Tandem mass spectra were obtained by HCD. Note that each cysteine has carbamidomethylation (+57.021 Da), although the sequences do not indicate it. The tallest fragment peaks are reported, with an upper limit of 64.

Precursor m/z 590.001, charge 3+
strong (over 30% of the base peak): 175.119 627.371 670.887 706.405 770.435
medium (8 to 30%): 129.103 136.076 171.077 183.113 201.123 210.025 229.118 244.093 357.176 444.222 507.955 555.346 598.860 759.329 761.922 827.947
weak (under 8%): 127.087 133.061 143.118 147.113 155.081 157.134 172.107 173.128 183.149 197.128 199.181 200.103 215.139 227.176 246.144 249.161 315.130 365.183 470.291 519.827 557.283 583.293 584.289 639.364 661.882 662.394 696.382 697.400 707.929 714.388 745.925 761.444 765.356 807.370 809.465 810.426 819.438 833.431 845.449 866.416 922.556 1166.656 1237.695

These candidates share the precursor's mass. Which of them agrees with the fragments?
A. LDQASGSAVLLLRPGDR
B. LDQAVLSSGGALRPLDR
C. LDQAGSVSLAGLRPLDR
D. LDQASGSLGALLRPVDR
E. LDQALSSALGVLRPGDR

Answer: A (LDQASGSAVLLLRPGDR).

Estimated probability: 90%
Interpreted peaks:
670.89  y13(2+)
706.41  y14(2+)
627.37  y12(2+)
175.12  y1
770.44  y15(2+)
761.92  y15-NH3(2+)
827.95  y16(2+)
201.12  a2
229.12  b2
357.18  b3
244.09  DQ internal
555.35  y10(2+)
598.86  y11(2+)
444.22  y4
922.56  y8-NH3
155.08  PG internal
519.83  y9(2+)
696.38  y6-NH3
809.47  y7-NH3
697.40  y14-H2O(2+)
470.29  y8(2+)
199.18  LL-CO internal
819.44  y16-NH3(2+)
227.18  LL internal
315.13  DQA internal
127.09  PG-CO internal
661.88  y13-H2O(2+)
200.10  QA internal
172.11  QA-CO internal
583.29  y5-NH3